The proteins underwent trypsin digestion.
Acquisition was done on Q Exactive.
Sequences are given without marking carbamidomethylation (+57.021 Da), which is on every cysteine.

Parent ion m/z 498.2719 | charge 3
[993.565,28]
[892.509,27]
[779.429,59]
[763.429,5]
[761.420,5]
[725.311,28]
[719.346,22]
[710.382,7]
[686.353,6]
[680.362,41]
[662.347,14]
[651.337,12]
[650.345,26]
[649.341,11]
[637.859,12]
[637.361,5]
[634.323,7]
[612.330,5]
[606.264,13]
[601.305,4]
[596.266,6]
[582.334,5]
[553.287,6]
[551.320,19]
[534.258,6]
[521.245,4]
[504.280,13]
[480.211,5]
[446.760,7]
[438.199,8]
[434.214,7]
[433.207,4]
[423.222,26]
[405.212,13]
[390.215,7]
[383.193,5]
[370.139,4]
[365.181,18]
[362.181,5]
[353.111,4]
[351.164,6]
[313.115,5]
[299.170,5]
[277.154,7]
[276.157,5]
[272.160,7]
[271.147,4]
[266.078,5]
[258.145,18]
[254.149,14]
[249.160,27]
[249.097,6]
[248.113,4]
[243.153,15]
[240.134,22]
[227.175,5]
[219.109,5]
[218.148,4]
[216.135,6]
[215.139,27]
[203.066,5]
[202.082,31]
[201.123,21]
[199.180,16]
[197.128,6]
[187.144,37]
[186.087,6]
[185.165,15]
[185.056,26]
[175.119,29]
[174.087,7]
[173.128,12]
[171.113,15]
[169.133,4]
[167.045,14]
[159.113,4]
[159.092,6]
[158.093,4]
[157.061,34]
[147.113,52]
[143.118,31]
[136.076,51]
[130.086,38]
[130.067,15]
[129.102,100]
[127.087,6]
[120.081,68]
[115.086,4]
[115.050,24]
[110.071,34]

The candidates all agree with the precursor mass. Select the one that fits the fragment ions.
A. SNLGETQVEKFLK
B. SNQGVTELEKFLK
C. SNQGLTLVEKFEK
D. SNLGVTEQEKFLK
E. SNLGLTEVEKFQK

C (SNQGLTLVEKFEK). Matched b and y ions: 2 for A, 3 for B, 13 for C, 2 for D and 2 for E.

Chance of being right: 99%
Assigned peaks:
ion	m/z
immonium F	120.081
y1-H2O	129.102
y2-NH3++	130.067
y1-NH3	130.086
y1	147.113
a2	174.087
b2-NH3	185.056
b2	202.082
internal GLT-H2O	254.149
y2-H2O	258.145
internal GLT	272.160
y2	276.157
internal QGL	299.170
b3-NH3	313.115
b4-NH3	370.139
y6++	390.215
y3-H2O	405.212
y3	423.222
y7++	446.760
internal VEKF	504.280
internal EKFE	534.258
y4	551.320
y10++	582.334
b6	601.305
y11-H2O++	637.361
y11-NH3++	637.859
y5-H2O	662.347
y5	680.362
y6-H2O	761.420
y6	779.429
y7	892.509
y8	993.565